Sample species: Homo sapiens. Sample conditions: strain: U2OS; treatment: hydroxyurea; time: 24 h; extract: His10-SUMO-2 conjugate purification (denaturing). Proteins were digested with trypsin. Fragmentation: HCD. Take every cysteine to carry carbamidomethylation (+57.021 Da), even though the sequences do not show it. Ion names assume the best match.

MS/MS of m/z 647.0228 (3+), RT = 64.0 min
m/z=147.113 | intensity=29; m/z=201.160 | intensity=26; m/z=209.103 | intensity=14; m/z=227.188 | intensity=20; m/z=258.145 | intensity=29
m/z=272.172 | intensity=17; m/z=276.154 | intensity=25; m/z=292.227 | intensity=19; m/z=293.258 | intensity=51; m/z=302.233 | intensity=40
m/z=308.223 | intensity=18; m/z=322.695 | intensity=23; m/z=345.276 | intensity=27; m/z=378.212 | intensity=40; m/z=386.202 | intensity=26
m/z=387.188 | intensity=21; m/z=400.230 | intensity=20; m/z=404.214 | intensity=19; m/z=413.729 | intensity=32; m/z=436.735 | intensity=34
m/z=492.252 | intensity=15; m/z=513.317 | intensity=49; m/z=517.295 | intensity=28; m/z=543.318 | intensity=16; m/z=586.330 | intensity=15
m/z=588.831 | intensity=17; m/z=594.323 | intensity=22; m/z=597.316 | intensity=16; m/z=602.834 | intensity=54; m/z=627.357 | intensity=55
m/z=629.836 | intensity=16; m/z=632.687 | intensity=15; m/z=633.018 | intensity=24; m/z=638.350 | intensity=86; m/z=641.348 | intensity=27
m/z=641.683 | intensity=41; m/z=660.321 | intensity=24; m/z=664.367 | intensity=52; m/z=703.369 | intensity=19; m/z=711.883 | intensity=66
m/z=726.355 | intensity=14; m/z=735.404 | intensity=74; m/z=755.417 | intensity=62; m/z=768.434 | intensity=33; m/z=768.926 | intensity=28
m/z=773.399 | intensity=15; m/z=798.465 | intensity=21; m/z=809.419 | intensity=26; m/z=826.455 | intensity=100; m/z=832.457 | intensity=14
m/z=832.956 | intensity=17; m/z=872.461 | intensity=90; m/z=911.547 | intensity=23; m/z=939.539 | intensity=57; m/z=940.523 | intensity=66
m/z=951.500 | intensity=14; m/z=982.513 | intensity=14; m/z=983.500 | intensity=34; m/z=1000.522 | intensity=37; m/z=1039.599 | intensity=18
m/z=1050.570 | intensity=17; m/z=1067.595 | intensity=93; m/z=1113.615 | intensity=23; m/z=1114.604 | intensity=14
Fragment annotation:
147.113,y1 +K
276.154,y2 +E
404.214,y3 +Q
517.295,y4 +I
664.367,y5 +F
735.404,y6 +A
872.461,y7 +H
436.735,y7(2+)
1000.522,y8 +Q
1113.615,y9 +L
400.230,b3 +[Carbamyl]-RIS
513.317,b4 +I
627.357,b5 +N
755.417,b6 +Q
378.212,b6(2+)
826.455,b7 +A
413.729,b7(2+)
939.539,b8 +L
1067.595,b9 +Q
602.834,b10(2+) +H
638.350,b11(2+) +A
711.883,b12(2+) +F
768.434,b13(2+) +I
832.457,b14(2+) +Q
258.145,y2-H2O
386.202,y3-H2O
387.188,y3-NH3
982.513,y8-H2O
983.500,y8-NH3
492.252,y8-NH3(2+)
809.419,b7-NH3
1050.570,b9-NH3
594.323,b10-NH3(2+)
629.836,b11-NH3(2+)
703.369,b12-NH3(2+)
911.547,a8
1039.599,a9
641.348,parent-NH3(3+)
209.103,internal HA
641.683,parent-NH3(3+) isotope
832.956,b14(2+) isotope
Peptide call: [Carbamyl]-RISINQALQHAFIQEK
Estimated probability: 0.99
Theoretical neutral mass: 1938.0435 Da | Precursor error: +1.6 ppm | Intensity explained: 74% | Bond coverage: 13 of 15 | From protein: Serine/threonine-protein kinase PRP4 homolog (PRP4K, Q13523) | Protein positions: 991-1006 | Measured neutral mass: 1938.047 Da